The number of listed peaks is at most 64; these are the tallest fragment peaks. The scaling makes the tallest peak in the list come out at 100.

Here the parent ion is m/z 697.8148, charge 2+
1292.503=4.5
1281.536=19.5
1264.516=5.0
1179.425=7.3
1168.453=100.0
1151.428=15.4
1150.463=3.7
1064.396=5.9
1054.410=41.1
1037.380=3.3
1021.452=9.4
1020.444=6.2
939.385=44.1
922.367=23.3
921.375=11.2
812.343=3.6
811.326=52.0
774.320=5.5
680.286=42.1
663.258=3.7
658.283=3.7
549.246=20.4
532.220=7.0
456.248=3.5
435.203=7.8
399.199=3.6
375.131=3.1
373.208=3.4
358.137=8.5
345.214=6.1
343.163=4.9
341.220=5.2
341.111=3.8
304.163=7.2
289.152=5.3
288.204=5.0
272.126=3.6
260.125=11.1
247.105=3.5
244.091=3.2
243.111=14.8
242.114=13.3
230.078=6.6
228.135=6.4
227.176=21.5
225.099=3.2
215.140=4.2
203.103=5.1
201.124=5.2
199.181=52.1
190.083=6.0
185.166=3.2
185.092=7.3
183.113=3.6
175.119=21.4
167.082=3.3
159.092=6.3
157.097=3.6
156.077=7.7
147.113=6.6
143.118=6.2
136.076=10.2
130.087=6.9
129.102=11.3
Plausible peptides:
* ILNDQMMNMER, probability 99%
Formula: C55H95N17O19S3 | Theoretical neutral mass: 1393.6152 Da | Precursor error: -0.1 ppm | Bond coverage: 10 of 10 | Precursor neutral mass: 1393.615 Da | Order not shown by the fragments: none
Assigned peaks:
y1: 175.119
a2: 199.181
b2: 227.176
internal-LN: 228.135
internal-ND: 230.078
internal-DQ: 244.091
y2: 304.163
b3: 341.220
internal-LND: 343.163
internal-NDQ: 358.137
internal-DQM: 375.131
y3: 435.203
b4: 456.248
y4-NH3: 532.220
y4: 549.246
y5-NH3: 663.258
y5: 680.286
y6: 811.326
y7-H2O: 921.375
y7-NH3: 922.367
y7: 939.385
y8-NH3: 1037.380
y8: 1054.410
y9-NH3: 1151.428
y9: 1168.453
y10-NH3: 1264.516
y10: 1281.536

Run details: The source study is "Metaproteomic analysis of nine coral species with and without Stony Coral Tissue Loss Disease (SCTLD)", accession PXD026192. The sample: organism: Pseudodiploria clivosa; material: coral nubbin (tissue with skeleton). The proteins underwent trypsin digestion. The instrument used was Orbitrap Fusion Lumos.